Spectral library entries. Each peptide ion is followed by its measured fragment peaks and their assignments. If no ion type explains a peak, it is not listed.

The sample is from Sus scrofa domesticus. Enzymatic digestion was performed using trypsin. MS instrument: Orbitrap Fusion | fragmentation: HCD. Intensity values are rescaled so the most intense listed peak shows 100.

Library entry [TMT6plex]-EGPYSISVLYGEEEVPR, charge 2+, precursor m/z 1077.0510
158.092 | 9 (y1-NH3)
175.118 | 23 (y1)
230.169 | 100 (intact tag)
255.144 | 23 (y2-NH3)
272.170 | 50 (y2)
331.216 | 31 (a1)
359.211 | 54 (b1)
371.239 | 22 (y3)
416.232 | 26 (b2)
500.280 | 17 (y4)
629.321 | 21 (y5)
648.352 | 24 (a4)
676.346 | 21 (b4)
763.377 | 28 (b5)
815.384 | 13 (y7)
876.457 | 19 (b6)
945.479 | 27 (b7-H2O)
963.493 | 28 (b7)
978.446 | 15 (y8)
1044.549 | 13 (b8-H2O)
1062.555 | 17 (b8)
1068.540 | 16 (precursor-NH3^2)
1091.523 | 20 (y9)
1175.642 | 20 (b9)
1277.623 | 24 (y11)
Conf.: 99%

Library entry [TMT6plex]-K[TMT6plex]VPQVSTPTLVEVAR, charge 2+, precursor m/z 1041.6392
175.118 | 23 (y1)
230.170 | 69 (intact tag)
345.224 | 15 (y3)
559.432 | 23 (a1)
587.427 | 100 (b1)
599.881 | 14 (b7^2)
658.500 | 31 (a2)
686.495 | 55 (b2)
698.931 | 10 (b9^2)
699.430 | 11 (b9^2 13C)
755.471 | 11 (b10^2)
805.007 | 9 (b11^2)
869.524 | 7 (b12^2)
870.033 | 9 (b12^2 13C)
884.516 | 11 (y8)
911.606 | 7 (b4)
1010.672 | 6 (b5)
1033.128 | 15 (precursor-NH3^2)
1072.598 | 10 (y10)
1396.774 | 39 (y13)
1495.847 | 6 (y14)
Conf.: 99%

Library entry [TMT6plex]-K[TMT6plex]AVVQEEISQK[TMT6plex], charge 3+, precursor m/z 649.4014
230.170 | 100 (intact tag)
329.736 | 32 (b2^2)
376.275 | 62 (y1)
379.270 | 76 (b3^2)
428.805 | 37 (b4^2)
492.834 | 53 (b5^2)
504.334 | 19 (y2)
557.355 | 58 (b6^2)
591.366 | 83 (y3)
621.876 | 89 (b7^2)
643.727 | 19 (precursor-NH3^3)
678.419 | 21 (b8^2)
704.450 | 24 (y4)
757.533 | 16 (b3)
833.491 | 15 (y5)
856.603 | 22 (b4)
Conf.: 99%

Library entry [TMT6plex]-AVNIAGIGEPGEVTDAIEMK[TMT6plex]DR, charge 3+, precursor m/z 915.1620
175.119 | 36 (y1)
230.170 | 100 (intact tag)
273.212 | 12 (a1)
284.124 | 26 (GEP internal)
301.207 | 33 (b1)
400.275 | 26 (b2)
514.318 | 60 (b3)
546.307 | 41 (y7^2)
599.408 | 15 (a4)
627.402 | 36 (b4)
698.439 | 35 (b5)
755.460 | 67 (b6)
845.435 | 42 (y13^2)
868.545 | 25 (b7)
909.488 | 10 (precursor-NH3^3)
925.564 | 13 (b8)
1054.609 | 41 (b9)
1091.608 | 13 (y7)
1307.680 | 11 (y9)
Conf.: 99%

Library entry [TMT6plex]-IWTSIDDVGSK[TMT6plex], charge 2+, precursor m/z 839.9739
230.170 | 100 (intact tag)
315.259 | 29 (a1)
343.254 | 41 (b1)
376.275 | 23 (y1)
463.307 | 5 (y2)
520.328 | 17 (y3)
619.396 | 20 (y4)
630.380 | 9 (b3)
717.410 | 10 (b4)
734.422 | 13 (y5)
849.448 | 9 (y6)
945.519 | 9 (b6)
1049.562 | 7 (y8)
1060.546 | 14 (b7)
1150.609 | 7 (y9)
1336.685 | 9 (y10)
Conf.: 99%